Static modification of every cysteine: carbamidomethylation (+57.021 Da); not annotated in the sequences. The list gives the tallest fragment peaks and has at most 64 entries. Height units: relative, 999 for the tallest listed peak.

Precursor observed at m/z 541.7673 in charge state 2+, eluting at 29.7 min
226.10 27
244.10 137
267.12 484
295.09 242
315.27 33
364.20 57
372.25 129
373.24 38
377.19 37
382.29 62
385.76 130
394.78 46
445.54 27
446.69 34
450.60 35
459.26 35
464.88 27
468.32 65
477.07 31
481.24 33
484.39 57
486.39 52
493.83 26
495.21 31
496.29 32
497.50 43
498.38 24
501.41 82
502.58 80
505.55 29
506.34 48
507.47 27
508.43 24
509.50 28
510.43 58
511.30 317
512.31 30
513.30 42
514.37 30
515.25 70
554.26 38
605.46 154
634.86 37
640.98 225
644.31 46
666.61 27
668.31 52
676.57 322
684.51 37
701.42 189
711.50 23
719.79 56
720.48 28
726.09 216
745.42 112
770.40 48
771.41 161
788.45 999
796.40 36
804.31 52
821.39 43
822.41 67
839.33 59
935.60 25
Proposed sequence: FFSGDR(cit)GAPK
Conf.: 0.90
Elemental formula: C49H71N13O15; Calculated monoisotopic mass: 1081.5193 Da; Explained intensity: 51%; Backbone bonds with an ion: 8 of 9; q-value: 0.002; Measured neutral mass: 1081.520 Da; Order not fixed by the main ion series: P9-K10
Interpreted peaks: 244.10 (y2) | 267.12 (a2) | 295.09 (b2) | 315.27 (y3) | 364.20 (b3-H2O) | 372.25 (y4) | 373.24 (y4 isotope) | 382.29 (b3) | 385.76 (y8-H2O++) | 554.26 (b5) | 644.31 (y6) | 701.42 (y7) | 770.40 (y8-H2O) | 771.41 (y8-NH3) | 788.45 (y8) | 821.39 (b8-H2O) | 822.41 (b8-NH3) | 839.33 (b8) | 935.60 (y9)

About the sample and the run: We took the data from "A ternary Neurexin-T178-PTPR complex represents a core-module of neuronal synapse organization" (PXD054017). The study covers Mus musculus and Rattus norvegicus. Sample conditions: material: brain membrane fraction; treatment: affinity purification with anti-NRX1-3; method: Orbitrap Elite, CID top10. Protease: trypsin. Fragmentation method: CID. Fragment masses are of low resolution, good to about 0.5 m/z.